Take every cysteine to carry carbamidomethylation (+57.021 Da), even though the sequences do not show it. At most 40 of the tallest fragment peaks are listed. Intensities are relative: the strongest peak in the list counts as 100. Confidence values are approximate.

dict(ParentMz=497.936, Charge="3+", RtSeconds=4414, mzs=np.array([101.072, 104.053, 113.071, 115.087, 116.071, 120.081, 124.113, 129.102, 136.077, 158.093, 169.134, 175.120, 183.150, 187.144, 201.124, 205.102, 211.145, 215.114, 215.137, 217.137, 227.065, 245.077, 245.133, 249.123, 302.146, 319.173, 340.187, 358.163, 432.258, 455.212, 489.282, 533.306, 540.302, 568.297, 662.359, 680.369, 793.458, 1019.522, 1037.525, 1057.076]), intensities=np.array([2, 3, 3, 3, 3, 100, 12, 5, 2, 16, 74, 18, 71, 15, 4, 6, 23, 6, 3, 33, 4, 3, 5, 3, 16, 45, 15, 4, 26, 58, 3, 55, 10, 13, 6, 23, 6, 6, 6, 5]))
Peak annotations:
104.05 immonium M
120.08 immonium F
158.09 y1-NH3
175.12 y1
183.15 int PI-CO
201.12 int IS
211.15 int PI
215.11 y2-NH3
217.14 a2
227.07 int ED-H2O
245.08 int ED
245.13 b2
249.12 int FT
302.15 y3-NH3
319.17 y3
340.19 int PIE
358.16 int IED
432.26 y4
455.21 int PIED
533.31 y5
568.30 int PIEDI
662.36 y6-H2O
680.37 y6
793.46 y7
1019.52 y9-H2O
1037.53 y9
Top hit: LMPIEDIFTISGR - secure, 99%
PTMs: none; Elemental formula: C67H110N16O20S; Matched intensity: 80%; Cleavages seen: 8 of 12; Peptide ends: one end was not made by the enzyme; Order not shown by the fragments: L1-M2, P3-I4, E5-D6, S11-G12

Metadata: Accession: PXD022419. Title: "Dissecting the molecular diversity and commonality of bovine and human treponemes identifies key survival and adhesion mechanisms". The proteins were cleaved with trypsin. Instrument | Q Exactive.